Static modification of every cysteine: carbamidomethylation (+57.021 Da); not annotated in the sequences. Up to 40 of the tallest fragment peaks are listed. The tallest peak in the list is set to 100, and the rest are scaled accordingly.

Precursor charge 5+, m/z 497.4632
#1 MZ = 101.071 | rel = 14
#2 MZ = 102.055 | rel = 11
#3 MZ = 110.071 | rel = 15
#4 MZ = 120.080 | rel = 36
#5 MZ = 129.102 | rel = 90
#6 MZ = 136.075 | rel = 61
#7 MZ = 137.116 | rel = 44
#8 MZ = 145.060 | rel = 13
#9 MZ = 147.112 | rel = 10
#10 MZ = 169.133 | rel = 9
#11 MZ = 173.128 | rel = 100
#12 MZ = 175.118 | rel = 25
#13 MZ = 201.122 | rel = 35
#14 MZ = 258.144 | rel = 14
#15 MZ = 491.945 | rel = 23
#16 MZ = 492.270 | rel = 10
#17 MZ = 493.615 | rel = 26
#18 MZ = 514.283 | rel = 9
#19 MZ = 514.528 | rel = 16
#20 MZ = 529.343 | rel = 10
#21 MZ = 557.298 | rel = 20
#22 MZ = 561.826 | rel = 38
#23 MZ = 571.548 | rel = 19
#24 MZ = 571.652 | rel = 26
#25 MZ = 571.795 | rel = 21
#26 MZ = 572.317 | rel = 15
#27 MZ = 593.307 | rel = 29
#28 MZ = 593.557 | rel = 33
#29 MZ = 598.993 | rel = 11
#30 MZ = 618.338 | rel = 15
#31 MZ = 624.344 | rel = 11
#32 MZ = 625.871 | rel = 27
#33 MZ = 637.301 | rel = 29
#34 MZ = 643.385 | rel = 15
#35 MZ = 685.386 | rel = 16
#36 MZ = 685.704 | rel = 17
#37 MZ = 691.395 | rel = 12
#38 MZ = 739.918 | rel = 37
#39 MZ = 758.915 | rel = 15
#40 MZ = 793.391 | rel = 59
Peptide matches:
- ISGGN[Deamidated]DKQGFPMKQGVLTHGRVR (0.50)
- ISGGNDKQ[Deamidated]GFPMKQGVLTHGRVR (0.40)
Explained peaks, assuming the first: imm. Q 101.071 | imm. H 110.071 | imm. F 120.080 | a2 173.128 | y1 175.118 | b2 201.122 | b3 258.144 | y13^3 493.615 | y10^2 561.826 | y11^2 625.871 | y12^2 691.395 | y13^2 739.918

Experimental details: Biological source: Homo sapiens. The sample: material: cell lysate; method: SILAC, Q Exactive; silac pair: MCF-10A vs MCF-7. Proteolysis was carried out with trypsin. Fragmentation | HCD.